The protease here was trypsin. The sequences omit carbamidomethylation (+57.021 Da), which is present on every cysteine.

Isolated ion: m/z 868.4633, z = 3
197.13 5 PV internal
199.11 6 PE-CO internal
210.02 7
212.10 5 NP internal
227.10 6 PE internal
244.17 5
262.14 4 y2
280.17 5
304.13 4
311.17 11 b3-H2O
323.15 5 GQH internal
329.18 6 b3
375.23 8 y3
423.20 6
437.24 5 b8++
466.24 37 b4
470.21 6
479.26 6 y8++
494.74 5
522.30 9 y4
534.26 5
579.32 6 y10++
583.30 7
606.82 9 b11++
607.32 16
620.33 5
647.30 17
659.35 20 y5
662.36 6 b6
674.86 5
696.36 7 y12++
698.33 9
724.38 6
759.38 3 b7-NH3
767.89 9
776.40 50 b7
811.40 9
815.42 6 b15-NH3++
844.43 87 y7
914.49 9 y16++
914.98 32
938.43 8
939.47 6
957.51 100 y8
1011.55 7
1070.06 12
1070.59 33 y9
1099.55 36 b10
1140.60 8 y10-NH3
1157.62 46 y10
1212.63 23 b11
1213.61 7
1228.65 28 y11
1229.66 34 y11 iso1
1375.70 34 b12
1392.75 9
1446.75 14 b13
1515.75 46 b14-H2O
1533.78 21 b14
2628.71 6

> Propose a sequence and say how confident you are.
#1 AKEHPVNPPELYASILGQHFLDK (99%)